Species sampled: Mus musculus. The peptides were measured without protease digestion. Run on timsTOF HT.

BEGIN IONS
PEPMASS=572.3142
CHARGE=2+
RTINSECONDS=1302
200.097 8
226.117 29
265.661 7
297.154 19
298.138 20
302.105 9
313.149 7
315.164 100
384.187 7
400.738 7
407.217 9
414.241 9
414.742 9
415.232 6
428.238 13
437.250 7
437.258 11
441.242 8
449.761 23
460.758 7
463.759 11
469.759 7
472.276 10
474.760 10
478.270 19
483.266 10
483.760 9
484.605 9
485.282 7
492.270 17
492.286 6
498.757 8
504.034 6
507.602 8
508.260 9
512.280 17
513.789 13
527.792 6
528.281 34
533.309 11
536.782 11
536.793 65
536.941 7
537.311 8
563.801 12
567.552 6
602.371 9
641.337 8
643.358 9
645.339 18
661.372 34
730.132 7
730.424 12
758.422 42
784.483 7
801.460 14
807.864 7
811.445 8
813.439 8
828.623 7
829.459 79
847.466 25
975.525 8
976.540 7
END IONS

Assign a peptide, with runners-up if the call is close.
APQSKFGLPQA (0.99)

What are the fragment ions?
315.164: y3, 829.459: b8, 536.793: y10^2+, 528.281: y10-17^2+, 226.117: int PQ, 847.466: y8, 298.138: y3-17, 297.154: b3, 645.339: int PQSKFG, 512.280: b5, 801.460: a8, 563.801: p-17^2+, 463.759: b9^2+, 811.445: b8-18, 441.242: int PQSK, 641.337: b6-18, 975.525: y9, 313.149: int PQS, 384.187: b4, 415.232: b8^2+, 527.792: b10^2+

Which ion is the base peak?
The m/z 315.164 peak is y3, meaning the last 3 residues (PQA), charge 1+.

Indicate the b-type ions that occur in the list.
b3, b4, b5, b8, b9 and b10.

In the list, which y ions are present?
y3, y8, y9 and y10.